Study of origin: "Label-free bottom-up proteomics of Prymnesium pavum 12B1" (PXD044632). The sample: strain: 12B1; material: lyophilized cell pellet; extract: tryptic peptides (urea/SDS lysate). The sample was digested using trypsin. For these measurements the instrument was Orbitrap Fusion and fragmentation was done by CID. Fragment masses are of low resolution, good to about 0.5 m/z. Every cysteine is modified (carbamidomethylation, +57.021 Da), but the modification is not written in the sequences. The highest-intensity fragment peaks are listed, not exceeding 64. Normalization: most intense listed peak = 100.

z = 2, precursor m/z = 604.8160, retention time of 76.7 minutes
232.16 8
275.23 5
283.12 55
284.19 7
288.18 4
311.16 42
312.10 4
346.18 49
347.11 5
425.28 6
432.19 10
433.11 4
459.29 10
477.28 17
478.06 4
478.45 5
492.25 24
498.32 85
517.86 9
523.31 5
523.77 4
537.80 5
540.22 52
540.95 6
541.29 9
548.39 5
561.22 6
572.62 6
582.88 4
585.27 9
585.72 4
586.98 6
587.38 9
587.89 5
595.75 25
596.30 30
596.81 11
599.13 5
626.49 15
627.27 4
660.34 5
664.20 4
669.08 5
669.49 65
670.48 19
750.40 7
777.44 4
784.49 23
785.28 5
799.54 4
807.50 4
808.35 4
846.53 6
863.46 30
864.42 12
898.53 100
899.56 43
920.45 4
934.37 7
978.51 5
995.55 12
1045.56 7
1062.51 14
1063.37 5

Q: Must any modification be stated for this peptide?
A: No.

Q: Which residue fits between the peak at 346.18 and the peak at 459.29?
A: Here the gap is 113.11, a match for leucine or isoleucine (L/I) with its residue mass of 113.08.

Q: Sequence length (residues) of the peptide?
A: Residues: 10.

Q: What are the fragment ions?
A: y2 +QK = 275.23 | y3 +A = 346.18 | y4 +I = 459.29 | y6 +PL = 669.49 | y7 +D = 784.49 | y8 +N = 898.53 | b2 +YF = 311.16 | b3 +N = 425.28 | b4 +D = 540.22 | b6 +PL = 750.40 | b7 +I = 863.46 | b8 +A = 934.37 | b9 +Q = 1062.51 | a2 = 283.12 | p-H2O^2 = 596.30 | y6 isotope = 670.48 | b7 isotope = 864.42 | y8 isotope = 899.56 | b9 isotope = 1063.37

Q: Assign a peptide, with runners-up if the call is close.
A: YFNDPLIAQK (99%)

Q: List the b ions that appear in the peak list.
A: b2, b3, b4, b6, b7, b8 and b9.

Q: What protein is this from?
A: RNA helicase (AB1Y20_000349, A0AB34K638), residues 307 to 316.

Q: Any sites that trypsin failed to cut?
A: The peptide contains none.

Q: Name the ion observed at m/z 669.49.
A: m/z 669.49, ion y6, the last 6 residues (PLIAQK), charge 1+.